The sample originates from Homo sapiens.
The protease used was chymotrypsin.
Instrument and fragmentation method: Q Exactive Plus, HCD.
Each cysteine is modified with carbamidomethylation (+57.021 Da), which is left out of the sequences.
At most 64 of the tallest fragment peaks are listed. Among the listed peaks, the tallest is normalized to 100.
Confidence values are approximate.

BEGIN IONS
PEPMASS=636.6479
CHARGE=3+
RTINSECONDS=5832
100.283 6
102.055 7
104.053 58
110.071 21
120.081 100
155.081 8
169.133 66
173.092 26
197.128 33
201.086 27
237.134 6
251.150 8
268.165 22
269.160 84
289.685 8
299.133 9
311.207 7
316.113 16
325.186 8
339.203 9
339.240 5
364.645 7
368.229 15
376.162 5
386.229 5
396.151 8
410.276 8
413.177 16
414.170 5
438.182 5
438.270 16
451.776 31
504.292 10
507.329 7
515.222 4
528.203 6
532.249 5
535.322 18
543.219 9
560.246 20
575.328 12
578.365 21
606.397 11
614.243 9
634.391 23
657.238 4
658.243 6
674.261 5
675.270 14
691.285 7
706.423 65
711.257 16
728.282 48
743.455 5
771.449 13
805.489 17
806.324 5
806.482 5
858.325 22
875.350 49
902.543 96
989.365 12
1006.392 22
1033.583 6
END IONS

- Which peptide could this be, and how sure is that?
  1. AEDPSNNFMPVAGPLVHL (0.99)

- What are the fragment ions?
  102.06: E immonium
104.05: M immonium
110.07: H immonium
120.08: F immonium
155.08: internal-GP
169.13: internal-PV-CO
173.09: a2+
197.13: internal-PV
201.09: b2+
237.13: internal-VH
251.15: y2-H2O+
268.17: internal-PVA
269.16: y2+
289.69: y5++
299.13: internal-PSN
316.11: b3+
325.19: internal-PVAG
339.20: internal-AGPL
368.23: y3+
376.16: internal-NNF
413.18: internal-PSNN
451.78: y9++
535.32: internal-PVAGPL
560.25: internal-PSNNF
578.37: y5+
614.24: b6+
691.29: internal-PSNNFM
706.42: y7+
711.26: b7-NH3+
728.28: b7+
805.49: y8+
858.33: b8-NH3+
875.35: b8+
902.54: y9+
989.37: b9-NH3+
1006.39: b9+
1033.58: y10+